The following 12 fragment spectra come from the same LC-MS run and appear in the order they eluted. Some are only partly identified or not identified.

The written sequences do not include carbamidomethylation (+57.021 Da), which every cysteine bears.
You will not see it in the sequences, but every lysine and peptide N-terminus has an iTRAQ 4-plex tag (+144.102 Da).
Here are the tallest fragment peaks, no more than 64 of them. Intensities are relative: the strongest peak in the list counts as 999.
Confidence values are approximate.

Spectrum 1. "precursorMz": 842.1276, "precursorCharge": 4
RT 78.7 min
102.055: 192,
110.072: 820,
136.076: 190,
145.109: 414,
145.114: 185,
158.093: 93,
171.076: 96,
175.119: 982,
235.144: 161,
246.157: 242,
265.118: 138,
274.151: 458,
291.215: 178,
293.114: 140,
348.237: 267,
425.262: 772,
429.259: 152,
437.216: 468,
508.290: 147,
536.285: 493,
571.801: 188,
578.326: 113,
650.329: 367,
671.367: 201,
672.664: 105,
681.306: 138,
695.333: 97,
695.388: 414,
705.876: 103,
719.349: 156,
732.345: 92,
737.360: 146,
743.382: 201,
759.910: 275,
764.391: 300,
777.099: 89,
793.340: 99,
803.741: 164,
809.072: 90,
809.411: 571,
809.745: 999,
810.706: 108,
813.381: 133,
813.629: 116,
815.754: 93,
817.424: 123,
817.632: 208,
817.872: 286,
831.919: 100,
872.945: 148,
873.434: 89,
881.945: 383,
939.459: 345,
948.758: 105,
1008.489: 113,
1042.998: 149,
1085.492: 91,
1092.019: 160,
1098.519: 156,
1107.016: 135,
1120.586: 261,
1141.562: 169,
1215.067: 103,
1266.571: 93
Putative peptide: EYVNSTSEES[Phospho]HDEDEIRPVQQQDLHR isolated at M+1
Conf.: medium
Could also be: EYVNSTS[Phospho]EESHDEDEIRPVQQQDLHR isolated at M+1 [very low]; EYVNST[Phospho]SEESHDEDEIRPVQQQDLHR isolated at M+1 [very low]
Peak labels, taking the likeliest candidate: 175.12 [y1] | 110.07 [imm. H] | 425.26 [y3] | 536.29 [b3] | 437.22 [b2] | 274.15 [b1] | 695.39 [y11²⁺] | 145.11 [tag ion] | 881.95 [y14²⁺] | 650.33 [b4] | 939.46 [y15²⁺] | 759.91 [y12²⁺] | 1120.59 [y9] | 246.16 [a1] | 102.06 [imm. E] | 136.08 [imm. Y] | 719.35 [b5-H2O] | 872.95 [y14-H2O²⁺] | 508.29 [a3] | 737.36 [b5] | 1107.02 [y18-H3PO4²⁺] | 817.42 [y13²⁺] | 1215.07 [y20-H3PO4²⁺] | 158.09 [y1-NH3] | 873.43 [y14-NH3²⁺]

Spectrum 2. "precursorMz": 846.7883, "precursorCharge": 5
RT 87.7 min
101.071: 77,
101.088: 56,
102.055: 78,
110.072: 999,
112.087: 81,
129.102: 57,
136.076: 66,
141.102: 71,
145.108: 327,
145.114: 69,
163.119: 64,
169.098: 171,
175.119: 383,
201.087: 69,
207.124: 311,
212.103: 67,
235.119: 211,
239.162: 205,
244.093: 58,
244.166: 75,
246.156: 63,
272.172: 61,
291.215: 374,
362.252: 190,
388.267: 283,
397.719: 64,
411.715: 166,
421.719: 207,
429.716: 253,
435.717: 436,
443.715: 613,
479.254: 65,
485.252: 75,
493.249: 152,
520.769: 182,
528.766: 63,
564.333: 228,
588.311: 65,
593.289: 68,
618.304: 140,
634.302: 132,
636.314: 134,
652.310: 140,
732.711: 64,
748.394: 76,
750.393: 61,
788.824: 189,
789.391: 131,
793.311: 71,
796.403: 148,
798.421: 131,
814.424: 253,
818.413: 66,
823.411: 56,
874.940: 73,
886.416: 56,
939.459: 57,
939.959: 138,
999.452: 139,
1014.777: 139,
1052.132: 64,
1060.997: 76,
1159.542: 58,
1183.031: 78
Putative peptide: TAM[Oxidation]STPHVAEPAENEHDEQDENGAEASAELRADAMAK isolated at M+3
Conf.: medium
Could also be: TAM[Oxidation]STPHVAEPAEN[Deamidated]EHDEQDENGAEASAELRADAMAK isolated at M+2 [very low]
Peak labels, taking the likeliest candidate: 110.07 [imm. H] | 443.72 [b7²⁺] | 291.22 [y1] | 145.11 [tag ion] | 564.33 [y4] | 362.25 [y2] | 493.25 [b8²⁺] | 652.31 [b5] | 1014.78 [y27³⁺] | 939.96 [y17²⁺ isotope] | 634.30 [b5-H2O] | 112.09 [imm. R-NH3] | 1183.03 [y21²⁺] | 102.06 [imm. E] | 101.07 [imm. Q] | 1061.00 [y19²⁺] | 874.94 [y16²⁺] | 593.29 [b10²⁺] | 588.31 [b5-CH4SO] | 528.77 [b9²⁺] | 246.16 [b1] | 750.39 [y6] | 939.46 [y17²⁺] | 886.42 [b7]

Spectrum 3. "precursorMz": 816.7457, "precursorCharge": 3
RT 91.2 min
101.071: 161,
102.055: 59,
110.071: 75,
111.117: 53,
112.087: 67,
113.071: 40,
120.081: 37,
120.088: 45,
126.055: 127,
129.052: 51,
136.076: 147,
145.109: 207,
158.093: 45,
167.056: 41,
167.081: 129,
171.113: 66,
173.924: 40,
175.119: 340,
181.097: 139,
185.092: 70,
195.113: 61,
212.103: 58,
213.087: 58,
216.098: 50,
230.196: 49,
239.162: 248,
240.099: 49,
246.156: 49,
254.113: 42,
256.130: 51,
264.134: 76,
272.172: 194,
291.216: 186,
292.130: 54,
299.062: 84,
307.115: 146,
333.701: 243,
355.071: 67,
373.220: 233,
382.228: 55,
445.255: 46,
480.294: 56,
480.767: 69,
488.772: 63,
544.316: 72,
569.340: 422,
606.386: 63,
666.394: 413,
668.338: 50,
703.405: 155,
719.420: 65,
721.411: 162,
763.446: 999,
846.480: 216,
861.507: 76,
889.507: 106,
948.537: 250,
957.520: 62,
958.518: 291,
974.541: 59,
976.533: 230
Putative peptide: RFSVSPASPSSQQT[Phospho]PPPVTPR isolated at M+1
Conf.: fairly high
Explained intensity: 69%
Peak labels: 763.45 [y7] | 569.34 [y5] | 666.39 [y6] | 175.12 [y1] | 958.52 [b8-H2O] | 948.54 [a8] | 333.70 [y6²⁺] | 373.22 [y3] | 976.53 [b8] | 846.48 [y8-H3PO4] | 145.11 [tag ion] | 272.17 [y2] | 721.41 [b5] | 101.07 [imm. Q] | 703.41 [b5-H2O] | 167.08 [internal SP-H2O] | 889.51 [b7] | 861.51 [a7] | 185.09 [internal SP] | 112.09 [imm. R-NH3] | 488.77 [b8²⁺] | 195.11 [internal PP] | 974.54 [y9-H3PO4] | 382.23 [y7²⁺] | 256.13 [internal SPA] | 216.10 [internal SQ] | 445.26 [b7²⁺] | 158.09 [y1-NH3] | 120.08 [imm. F]

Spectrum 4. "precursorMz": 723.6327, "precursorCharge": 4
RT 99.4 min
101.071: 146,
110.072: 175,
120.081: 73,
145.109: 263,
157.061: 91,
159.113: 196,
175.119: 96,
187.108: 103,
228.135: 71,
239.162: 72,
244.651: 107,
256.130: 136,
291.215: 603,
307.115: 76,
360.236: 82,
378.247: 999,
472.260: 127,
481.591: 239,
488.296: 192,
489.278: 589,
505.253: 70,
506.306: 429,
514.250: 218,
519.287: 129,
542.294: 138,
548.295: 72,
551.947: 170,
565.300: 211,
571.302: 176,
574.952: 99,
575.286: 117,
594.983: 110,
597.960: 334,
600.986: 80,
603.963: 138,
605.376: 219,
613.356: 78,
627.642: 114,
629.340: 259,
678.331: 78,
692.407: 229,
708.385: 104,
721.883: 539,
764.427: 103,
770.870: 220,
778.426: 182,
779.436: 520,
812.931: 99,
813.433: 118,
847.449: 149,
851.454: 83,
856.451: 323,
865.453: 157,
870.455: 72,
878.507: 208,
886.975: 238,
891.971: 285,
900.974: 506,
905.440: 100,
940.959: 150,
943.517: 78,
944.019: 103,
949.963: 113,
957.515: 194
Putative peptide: SRGVS[Phospho]QEKDGQISSAIVSSVQSK isolated at M+2
Conf.: medium
Could also be: S[Phospho]RGVSQEKDGQISSAIVSSVQSK isolated at M+2 [very low]
Peak labels, taking the likeliest candidate: 378.25 [y2] | 291.22 [y1] | 489.28 [y3-NH3] | 721.88 [b11-H3PO4²⁺] | 779.44 [y6] | 900.97 [b15-H3PO4²⁺] | 506.31 [y3] | 145.11 [tag ion] | 629.34 [b9-H3PO4²⁺] | 692.41 [y5] | 770.87 [b11²⁺] | 605.38 [y4] | 514.25 [b11³⁺] | 878.51 [y7] | 159.11 [internal VS-CO] | 957.52 [b16-H3PO4²⁺] | 488.30 [y3-H2O] | 778.43 [b12-H3PO4²⁺] | 551.95 [b12³⁺] | 865.45 [b14-H3PO4²⁺] | 940.96 [b15-H2O²⁺] | 101.07 [imm. Q] | 949.96 [b15²⁺] | 244.65 [y3-H2O²⁺] | 187.11 [internal VS] | 905.44 [b14-H2O²⁺] | 360.24 [y2-H2O] | 678.33 [b9²⁺] | 613.36 [b5-H3PO4] | 870.46 [b7-H3PO4] | 228.14 [internal VQ]

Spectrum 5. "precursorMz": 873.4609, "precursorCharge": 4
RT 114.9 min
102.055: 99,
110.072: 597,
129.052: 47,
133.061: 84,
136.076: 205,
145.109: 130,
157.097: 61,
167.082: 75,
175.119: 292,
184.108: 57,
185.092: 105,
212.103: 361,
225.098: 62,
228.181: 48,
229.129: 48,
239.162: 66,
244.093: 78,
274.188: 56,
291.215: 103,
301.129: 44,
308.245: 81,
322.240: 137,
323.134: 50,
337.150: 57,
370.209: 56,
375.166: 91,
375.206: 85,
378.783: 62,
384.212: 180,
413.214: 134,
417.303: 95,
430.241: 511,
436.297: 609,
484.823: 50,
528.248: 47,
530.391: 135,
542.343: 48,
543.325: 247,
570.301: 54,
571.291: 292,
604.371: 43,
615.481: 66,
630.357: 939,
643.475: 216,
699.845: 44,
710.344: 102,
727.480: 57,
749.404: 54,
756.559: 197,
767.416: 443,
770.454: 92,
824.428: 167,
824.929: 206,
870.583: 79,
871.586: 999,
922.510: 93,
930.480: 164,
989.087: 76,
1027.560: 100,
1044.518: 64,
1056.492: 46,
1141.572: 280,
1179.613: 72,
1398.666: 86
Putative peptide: KLLLDPS[Phospho]STPTKALN[Deamidated]GAEPNYHSLPSAR
Conf.: low
Could also be: KLLLDPSST[Phospho]PTKALNGAEPNYHSLPSAR isolated at M+1 [very low]; KLLLDPSS[Phospho]TPTKALNGAEPNYHSLPSAR isolated at M+1 [very low]; KLLLDPS[Phospho]STPTKALNGAEPNYHSLPSAR isolated at M+1 [very low]
Peak labels, taking the likeliest candidate: 871.59 [b5] | 630.36 [y6] | 436.30 [b5²⁺] | 110.07 [imm. H] | 430.24 [y4] | 767.42 [y7] | 212.10 [internal PN] | 571.29 [y10²⁺] | 175.12 [y1] | 1141.57 [y10] | 543.33 [y5] | 643.48 [b3] | 136.08 [imm. Y] | 756.56 [b4] | 384.21 [y7²⁺] | 930.48 [y8] | 322.24 [b3²⁺] | 530.39 [b2] | 413.21 [y4-NH3] | 145.11 [tag ion] | 185.09 [internal PS] | 102.06 [imm. E] | 417.30 [b1] | 770.45 [internal PTKALN[Deamidated]] | 375.17 [internal PNY] | 1398.67 [y13] | 375.21 [y7-H2O²⁺] | 244.09 [internal N[Deamidated]GA] | 167.08 [internal PS-H2O] | 615.48 [a3] | 1044.52 [y9] | 378.78 [b4²⁺] | 225.10 [internal HS] | 157.10 [internal PS-CO] | 184.11 [internal PN-CO] | 749.40 [y7-H2O] | 484.82 [b6²⁺] | 229.13 [y2-NH3] | 542.34 [internal PTKA] | 699.85 [y13²⁺] | 301.13 [internal YH]

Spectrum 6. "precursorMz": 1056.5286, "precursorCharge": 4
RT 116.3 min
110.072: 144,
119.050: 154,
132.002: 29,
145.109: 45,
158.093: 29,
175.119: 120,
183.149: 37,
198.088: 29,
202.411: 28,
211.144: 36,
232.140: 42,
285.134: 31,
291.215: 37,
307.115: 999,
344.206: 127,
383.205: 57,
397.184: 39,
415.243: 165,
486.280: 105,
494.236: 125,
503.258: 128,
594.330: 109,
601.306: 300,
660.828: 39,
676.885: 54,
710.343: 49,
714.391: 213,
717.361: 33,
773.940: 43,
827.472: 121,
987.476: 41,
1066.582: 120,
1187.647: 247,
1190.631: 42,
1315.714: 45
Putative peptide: GAAAADLLSSS[Phospho]PESQHGGTQPPGGGQPLLQPTKVDAAEGR isolated at M+2
Conf.: low
Could also be: GAAAADLLSS[Phospho]SPESQHGGTQPPGGGQPLLQPTKVDAAEGR isolated at M+2 [very low]; GAAAADLLSSSPES[Phospho]QHGGTQPPGGGQPLLQPTKVDAAEGR isolated at M+2 [very low]; GAAAADLLS[Phospho]SSPESQHGGTQPPGGGQPLLQPTKVDAAEGR isolated at M+2 [very low]
Peak labels, taking the likeliest candidate: 601.31 [b6] | 1187.65 [y10] | 714.39 [b7] | 415.24 [b4] | 110.07 [imm. H] | 503.26 [y5] | 344.21 [b3] | 494.24 [internal PPGGGQ] | 827.47 [b8] | 1066.58 [y20²⁺] | 175.12 [y1] | 594.33 [y10²⁺] | 486.28 [b5] | 145.11 [tag ion] | 1315.71 [y11] | 232.14 [y2] | 397.18 [internal PGGGQ] | 183.15 [internal PL-CO] | 211.14 [internal PL] | 717.36 [y7] | 158.09 [y1-NH3]

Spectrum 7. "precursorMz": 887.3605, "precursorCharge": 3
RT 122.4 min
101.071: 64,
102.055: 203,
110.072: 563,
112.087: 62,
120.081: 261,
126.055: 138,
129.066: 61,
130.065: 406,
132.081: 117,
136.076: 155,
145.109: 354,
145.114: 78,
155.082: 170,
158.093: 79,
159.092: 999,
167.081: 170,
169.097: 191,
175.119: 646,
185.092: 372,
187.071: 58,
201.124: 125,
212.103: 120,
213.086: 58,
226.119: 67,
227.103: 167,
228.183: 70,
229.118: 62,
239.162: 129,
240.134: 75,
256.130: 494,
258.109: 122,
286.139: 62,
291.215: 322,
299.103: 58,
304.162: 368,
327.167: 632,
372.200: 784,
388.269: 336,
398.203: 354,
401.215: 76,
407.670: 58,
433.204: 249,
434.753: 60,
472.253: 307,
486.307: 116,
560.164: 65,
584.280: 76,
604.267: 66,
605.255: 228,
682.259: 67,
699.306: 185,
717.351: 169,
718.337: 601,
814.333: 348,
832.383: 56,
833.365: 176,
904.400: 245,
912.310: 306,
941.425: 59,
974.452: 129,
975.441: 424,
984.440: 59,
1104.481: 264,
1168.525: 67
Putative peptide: S[Phospho]ASPDDDLGSSNWEAADLGN[Deamidated]EER
Conf.: fairly high
Explained intensity: 59%
Peak labels: 159.09 [imm. W] | 372.20 [b3-H3PO4] | 175.12 [y1] | 718.34 [y6] | 256.13 [internal ASP] | 975.44 [y9] | 185.09 [internal SP] | 304.16 [y2] | 145.11 [tag ion] | 814.33 [b7-H3PO4] | 912.31 [b7] | 1104.48 [y10] | 433.20 [y3] | 904.40 [y8] | 605.26 [y5] | 102.06 [imm. E] | 699.31 [b6-H3PO4] | 833.37 [y7] | 167.08 [internal SP-H2O] | 201.12 [internal DL-CO] | 258.11 [internal AAD] | 158.09 [y1-NH3] | 584.28 [b5-H3PO4] | 682.26 [b5] | 286.14 [internal DLG] | 229.12 [internal DL] | 112.09 [imm. R-NH3] | 984.44 [b9-H3PO4] | 187.07 [internal AD] | 213.09 [internal PD]

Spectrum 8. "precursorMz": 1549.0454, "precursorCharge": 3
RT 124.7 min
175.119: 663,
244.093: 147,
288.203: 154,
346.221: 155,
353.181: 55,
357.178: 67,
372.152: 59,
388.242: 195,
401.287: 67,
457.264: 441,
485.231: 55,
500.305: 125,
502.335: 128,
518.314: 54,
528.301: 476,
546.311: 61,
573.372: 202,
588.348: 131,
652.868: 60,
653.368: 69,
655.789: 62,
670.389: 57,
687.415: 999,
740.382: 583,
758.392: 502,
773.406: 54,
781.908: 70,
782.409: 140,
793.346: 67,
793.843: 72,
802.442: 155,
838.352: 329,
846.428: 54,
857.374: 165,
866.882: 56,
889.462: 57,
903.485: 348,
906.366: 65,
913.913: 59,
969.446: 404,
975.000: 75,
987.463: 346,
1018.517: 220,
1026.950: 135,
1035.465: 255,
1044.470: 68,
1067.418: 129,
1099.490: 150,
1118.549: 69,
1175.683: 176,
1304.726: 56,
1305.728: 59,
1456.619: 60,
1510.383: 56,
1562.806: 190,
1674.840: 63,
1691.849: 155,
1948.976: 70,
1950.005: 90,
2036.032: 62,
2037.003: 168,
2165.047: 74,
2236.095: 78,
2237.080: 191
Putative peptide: SRS[Phospho]APDGGDEETQEQLQDQIAESGSIEEEEKTDNATLLR isolated at M+1
Conf.: medium
Could also be: SRSAPDGGDEET[Phospho]QEQLQDQIAESGSIEEEEKTDNATLLR isolated at M+1 [very low]
Peak labels, taking the likeliest candidate: 687.42 [y6] | 175.12 [y1] | 740.38 [b6-H3PO4] | 528.30 [b4-H3PO4] | 457.26 [b3-H3PO4] | 969.45 [b9-H3PO4] | 903.49 [y8] | 838.35 [b6] | 1035.47 [b18-H3PO4²⁺] | 1018.52 [y17²⁺] | 573.37 [y5] | 388.24 [b2] | 2237.08 [y19 isotope] | 1562.81 [y12] | 1175.68 [y9] | 857.37 [b15-H3PO4²⁺] | 802.44 [y7] | 1691.85 [y13] | 288.20 [y2] | 1099.49 [b19-H3PO4²⁺] | 244.09 [internal QD] | 782.41 [y12²⁺ isotope] | 1026.95 [b17²⁺] | 588.35 [y9²⁺] | 1067.42 [b9] | 502.34 [y4] | 2236.10 [y19] | 975.00 [y16²⁺] | 2165.05 [y18] | 793.84 [b14-H3PO4²⁺ isotope] | 781.91 [y12²⁺] | 1948.98 [y16] | 1118.55 [y19²⁺] | 653.37 [y10²⁺ isotope] | 793.35 [b14-H3PO4²⁺] | 357.18 [internal LQD] | 401.29 [y3] | 906.37 [b15²⁺] | 1674.84 [y13-NH3] | 2036.03 [y17] | 652.87 [y10²⁺] | 1456.62 [b13-H3PO4] | 913.91 [b16-H3PO4²⁺] | 1305.73 [y10 isotope] | 372.15 [internal QDQ] | 670.39 [y6-NH3] | 1304.73 [y10] | 485.23 [b9-H3PO4²⁺] | 773.41 [y12-NH3²⁺] | 846.43 [y13²⁺]

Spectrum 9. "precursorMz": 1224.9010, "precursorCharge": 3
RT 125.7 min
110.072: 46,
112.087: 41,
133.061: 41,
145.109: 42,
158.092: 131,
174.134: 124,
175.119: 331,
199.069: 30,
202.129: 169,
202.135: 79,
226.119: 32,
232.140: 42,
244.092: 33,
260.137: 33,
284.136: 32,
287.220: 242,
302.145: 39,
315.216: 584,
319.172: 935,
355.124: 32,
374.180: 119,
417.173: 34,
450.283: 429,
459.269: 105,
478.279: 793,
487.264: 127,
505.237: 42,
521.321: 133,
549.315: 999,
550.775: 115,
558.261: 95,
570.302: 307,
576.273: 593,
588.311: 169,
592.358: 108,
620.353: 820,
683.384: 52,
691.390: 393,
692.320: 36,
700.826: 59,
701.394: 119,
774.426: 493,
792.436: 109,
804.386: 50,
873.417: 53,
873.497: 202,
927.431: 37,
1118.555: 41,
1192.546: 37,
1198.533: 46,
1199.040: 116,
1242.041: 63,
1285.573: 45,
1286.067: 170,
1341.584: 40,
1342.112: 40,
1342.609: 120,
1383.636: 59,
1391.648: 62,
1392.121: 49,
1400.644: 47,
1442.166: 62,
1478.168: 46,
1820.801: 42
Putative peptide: GLYAAATVISSPSTEELSHDQGDRAS[Phospho]LDAADSGR isolated at M+1
Conf.: fairly high
Could also be: GLYAAATVISS[Phospho]PSTEELSHDQGDRASLDAADSGR isolated at M+1 [very low]
Explained intensity: 82%
Peak labels, taking the likeliest candidate: 549.32 [b4] | 319.17 [y3] | 620.35 [b5] | 478.28 [b3] | 576.27 [y6] | 315.22 [b2] | 774.43 [b7-H2O] | 450.28 [a3] | 691.39 [b6] | 175.12 [y1] | 287.22 [a2] | 873.50 [b8-H2O] | 1286.07 [y25-H3PO4²⁺ isotope] | 202.13 [b1] | 521.32 [a4] | 158.09 [y1-NH3] | 174.13 [a1] | 1342.61 [y26-H3PO4²⁺ isotope] | 550.78 [y11-H3PO4²⁺] | 792.44 [b7] | 592.36 [a5] | 558.26 [y6-H2O] | 1442.17 [y28-H3PO4²⁺] | 1391.65 [y27-H3PO4²⁺] | 700.83 [y14-H3PO4²⁺] | 804.39 [y8] | 1400.64 [y14-H3PO4] | 1198.53 [y11] | 110.07 [imm. H] | 1285.57 [y25-H3PO4²⁺] | 145.11 [tag ion] | 232.14 [y2] | 505.24 [y5] | 112.09 [imm. R-NH3] | 1342.11 [y26-H3PO4²⁺] | 302.15 [y3-NH3] | 417.17 [y4-NH3] | 244.09 [internal DQ]

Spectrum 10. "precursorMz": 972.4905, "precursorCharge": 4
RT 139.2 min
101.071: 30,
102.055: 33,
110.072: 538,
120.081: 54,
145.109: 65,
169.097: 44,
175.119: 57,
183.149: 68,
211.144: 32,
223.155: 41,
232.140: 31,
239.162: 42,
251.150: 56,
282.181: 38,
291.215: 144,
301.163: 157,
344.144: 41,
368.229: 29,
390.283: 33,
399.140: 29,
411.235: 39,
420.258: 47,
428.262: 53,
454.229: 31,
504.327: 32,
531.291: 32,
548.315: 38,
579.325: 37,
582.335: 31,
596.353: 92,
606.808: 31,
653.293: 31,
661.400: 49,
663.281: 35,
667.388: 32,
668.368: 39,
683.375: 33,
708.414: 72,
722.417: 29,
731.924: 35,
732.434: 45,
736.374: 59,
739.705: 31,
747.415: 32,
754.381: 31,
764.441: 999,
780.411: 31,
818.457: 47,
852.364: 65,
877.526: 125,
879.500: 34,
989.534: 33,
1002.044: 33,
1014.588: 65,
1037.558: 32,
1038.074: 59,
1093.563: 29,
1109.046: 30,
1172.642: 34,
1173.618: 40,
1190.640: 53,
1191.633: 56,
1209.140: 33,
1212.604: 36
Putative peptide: SS[Phospho]PQLDPLRKS[Phospho]PTMEQAVQTASAHLPAPAPVGR isolated at M+1
Conf.: medium
Could also be: S[Phospho]SPQLDPLRKS[Phospho]PTMEQAVQTASAHLPAPAPVGR isolated at M+1 [very low]
Peak labels, taking the likeliest candidate: 764.44 [y8] | 110.07 [imm. H] | 301.16 [b2-H3PO4] | 877.53 [y9] | 596.35 [y6] | 183.15 [internal PL-CO] | 145.11 [tag ion] | 852.36 [b6] | 1014.59 [y10] | 175.12 [y1] | 251.15 [internal HL] | 428.26 [y4] | 169.10 [internal PA] | 223.16 [internal HL-CO] | 411.24 [y4-NH3] | 282.18 [internal LPA] | 579.33 [y6-NH3] | 1172.64 [y12] | 102.06 [imm. E] | 667.39 [y7] | 747.42 [y8-NH3] | 211.14 [internal PL] | 454.23 [internal PQLD] | 754.38 [b6-H3PO4] | 780.41 [b11-H3PO4²⁺] | 232.14 [b1] | 101.07 [imm. Q] | 1109.05 [b17-H3PO4²⁺] | 399.14 [b2]

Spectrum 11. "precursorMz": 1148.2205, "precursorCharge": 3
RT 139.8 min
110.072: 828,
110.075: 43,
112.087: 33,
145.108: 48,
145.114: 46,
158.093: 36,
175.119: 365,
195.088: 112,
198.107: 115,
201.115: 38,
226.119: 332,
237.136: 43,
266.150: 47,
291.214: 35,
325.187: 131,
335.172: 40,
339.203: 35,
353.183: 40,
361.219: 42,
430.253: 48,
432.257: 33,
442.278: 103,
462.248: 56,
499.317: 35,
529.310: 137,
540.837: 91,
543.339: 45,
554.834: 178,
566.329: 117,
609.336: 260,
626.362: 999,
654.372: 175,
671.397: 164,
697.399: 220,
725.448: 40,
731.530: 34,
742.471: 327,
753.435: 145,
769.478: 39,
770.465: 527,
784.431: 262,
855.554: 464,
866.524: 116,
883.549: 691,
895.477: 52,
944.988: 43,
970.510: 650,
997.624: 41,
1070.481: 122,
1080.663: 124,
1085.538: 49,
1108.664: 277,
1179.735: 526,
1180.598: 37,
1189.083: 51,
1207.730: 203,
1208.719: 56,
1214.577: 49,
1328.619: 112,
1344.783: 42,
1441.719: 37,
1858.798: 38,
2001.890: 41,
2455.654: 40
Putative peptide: RELAGVLPQVHGSWESLNEDWST[Phospho]PPASVR isolated at M+1
Conf.: low
Could also be: RELAGVLPQVHGSWES[Phospho]LNEDWSTPPASVR isolated at M+1 [very low]; RELAGVLPQVHGSWESLNEDWS[Phospho]TPPASVR isolated at M+1 [very low]; RELAGVLPQVHGS[Phospho]WESLNEDWSTPPASVR isolated at M+1 [very low]
Peak labels, taking the likeliest candidate: 626.36 [y6] | 110.07 [imm. H] | 883.55 [b7] | 770.47 [b6] | 1179.74 [a10] | 855.55 [a7] | 175.12 [y1] | 226.12 [internal PQ] | 742.47 [a6] | 1108.66 [b9] | 609.34 [y6-NH3] | 1207.73 [b10] | 554.83 [b9²⁺] | 654.37 [b5-NH3] | 671.40 [b5] | 753.44 [b6-NH3] | 529.31 [y5] | 325.19 [internal PQV] | 1080.66 [a9] | 866.52 [b7-NH3] | 195.09 [internal HG] | 442.28 [b7²⁺] | 462.25 [internal PQVH] | 430.25 [b2] | 145.11 [tag ion] | 266.15 [internal PPA] | 543.34 [b3] | 237.14 [internal VH] | 361.22 [y3] | 1344.78 [b11] | 353.18 [internal PPAS] | 158.09 [y1-NH3] | 339.20 [internal LPQ] | 432.26 [y4] | 112.09 [imm. R-NH3]

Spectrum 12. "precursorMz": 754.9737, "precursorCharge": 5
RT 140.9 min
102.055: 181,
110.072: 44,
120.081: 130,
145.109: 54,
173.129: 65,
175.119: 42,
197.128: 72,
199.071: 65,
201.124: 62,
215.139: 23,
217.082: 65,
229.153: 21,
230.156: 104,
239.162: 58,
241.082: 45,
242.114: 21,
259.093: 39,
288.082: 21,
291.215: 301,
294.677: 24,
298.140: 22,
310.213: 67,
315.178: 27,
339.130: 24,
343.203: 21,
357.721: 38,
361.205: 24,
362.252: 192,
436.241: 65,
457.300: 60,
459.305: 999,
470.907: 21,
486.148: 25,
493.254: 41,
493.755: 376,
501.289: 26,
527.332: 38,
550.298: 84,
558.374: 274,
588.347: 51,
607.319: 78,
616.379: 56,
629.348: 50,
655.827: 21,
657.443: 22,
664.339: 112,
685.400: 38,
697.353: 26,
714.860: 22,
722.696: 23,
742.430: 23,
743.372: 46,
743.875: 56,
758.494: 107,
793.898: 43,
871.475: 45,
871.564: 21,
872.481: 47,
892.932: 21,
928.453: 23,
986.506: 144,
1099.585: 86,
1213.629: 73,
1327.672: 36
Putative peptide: RAEQIEDINNTGTES[Phospho]ASEEGDDSLLITVVPAK isolated at M+1
Conf.: medium
Could also be: RAEQIEDINNTGTESASEEGDDS[Phospho]LLITVVPAK isolated at M+1 [very low]; RAEQIEDINNTGT[Phospho]ESASEEGDDSLLITVVPAK isolated at M+1 [very low]
Peak labels, taking the likeliest candidate: 459.31 [y3] | 493.76 [b7²⁺] | 291.22 [y1] | 558.37 [y4] | 362.25 [y2] | 102.06 [imm. E] | 986.51 [b7] | 664.34 [b10²⁺] | 758.49 [y6] | 230.16 [y3²⁺] | 1099.59 [b8] | 550.30 [b8²⁺] | 607.32 [b9²⁺] | 1213.63 [b9] | 197.13 [internal VP] | 173.13 [internal SL-CO] | 436.24 [b6²⁺] | 199.07 [internal SE-H2O] | 217.08 [internal SE] | 201.12 [internal SL] | 743.88 [b12²⁺ isotope] | 145.11 [tag ion] | 629.35 [b4] | 872.48 [b6 isotope] | 743.37 [b12²⁺] | 241.08 [internal EE-H2O] | 871.48 [b6] | 793.90 [b13²⁺] | 259.09 [internal EE] | 1327.67 [b10] | 315.18 [b4²⁺] | 501.29 [b3] | 742.43 [b5] | 928.45 [b16-H3PO4²⁺] | 215.14 [internal IT] | 714.86 [b11²⁺] | 657.44 [y5] | 871.56 [y7] | 892.93 [b15-H3PO4²⁺] | 288.08 [internal GDD] | 655.83 [b10-NH3²⁺]

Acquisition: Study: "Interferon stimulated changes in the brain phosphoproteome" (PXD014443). In terms of species, the sample is from Mus musculus. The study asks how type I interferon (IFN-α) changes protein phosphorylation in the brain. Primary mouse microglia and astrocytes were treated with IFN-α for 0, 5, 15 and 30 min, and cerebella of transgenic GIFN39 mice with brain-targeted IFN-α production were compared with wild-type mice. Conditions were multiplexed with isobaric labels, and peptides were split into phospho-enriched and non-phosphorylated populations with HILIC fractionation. Recorded for this sample: material: primary astrocytes; extract: singly phosphorylated peptides; fraction: 2. Digestion of the proteins employed trypsin. The mass spectrometer used for acquisition was Q Exactive.